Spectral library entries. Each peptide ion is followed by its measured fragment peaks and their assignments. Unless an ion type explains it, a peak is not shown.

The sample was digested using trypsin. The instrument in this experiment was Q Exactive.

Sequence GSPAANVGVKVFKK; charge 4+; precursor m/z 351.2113
1257.767  1.00 = y12
129.102  0.91 = y1-H2O
805.532  0.43 = y7
1240.754  0.35 = y12-NH3
147.113  0.21 = y1
354.178  0.18 = int. PAAN
145.061  0.18 = b2
130.086  0.17 = y1-NH3
169.097  0.17 = int. PA
1160.714  0.15 = y11
141.102  0.14 = int. PA-CO
649.438  0.14 = y5
240.135  0.13 = int. PAA
521.346  0.12 = y4
1089.676  0.11 = y10
276.172  0.09 = int. FK
384.260  0.06 = int. VGVK
186.088  0.05 = int. AN
422.277  0.05 = y3
157.097  0.05 = int. VG
257.125  0.04 = int. AAN
275.208  0.04 = y2
904.599  0.04 = y8
509.824  0.03 = y9(2+)
143.081  0.03 = int. AA
503.335  0.03 = y4-H2O
632.419  0.03 = y5-NH3
374.757  0.03 = y6(2+)
Assignment confidence: 99%

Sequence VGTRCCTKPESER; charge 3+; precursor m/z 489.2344
1465.690  1.00 = precursor
617.290  0.28 = y5
849.411  0.09 = b8
129.102  0.09 = a2
258.145  0.09 = b3
520.237  0.05 = y4
391.194  0.04 = y3
693.318  0.04 = a7
721.316  0.04 = b7
175.119  0.03 = y1
1366.618  0.03 = y12
240.135  0.02 = b3-H2O
703.304  0.02 = b7-H2O
675.304  0.01 = y12-NH3(2+)
502.227  0.01 = y4-H2O
600.263  0.01 = y5-NH3
315.177  0.01 = int. GTR
Assignment confidence: 99%

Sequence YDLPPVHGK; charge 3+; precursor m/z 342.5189
634.368  1.00 = y6
136.076  0.69 = imm. Y
537.314  0.38 = y5
129.102  0.26 = y1-H2O
251.103  0.09 = a2
279.098  0.09 = b2
204.134  0.06 = y2
431.240  0.04 = int. PPVH
440.265  0.03 = y4
747.453  0.03 = y7
323.184  0.03 = y3-H2O
147.113  0.02 = y1
488.266  0.02 = int. PPVHG
Assignment confidence: 99%

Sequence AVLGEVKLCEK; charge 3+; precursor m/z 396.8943
1018.561  1.00 = y9
905.479  0.42 = y8
143.118  0.39 = a2
129.102  0.35 = y1-H2O
171.113  0.16 = b2
719.412  0.10 = y6
620.344  0.09 = y5
1117.638  0.08 = y10
492.250  0.07 = y4
130.087  0.07 = y1-NH3
147.113  0.07 = y1
300.155  0.05 = int. LGE
187.072  0.04 = int. GE
379.164  0.04 = y3
258.145  0.03 = y2-H2O
228.171  0.03 = int. VK
1000.555  0.03 = y9-H2O
159.077  0.03 = int. GE-CO
415.726  0.02 = y7-H2O(2+)
Assignment confidence: 99%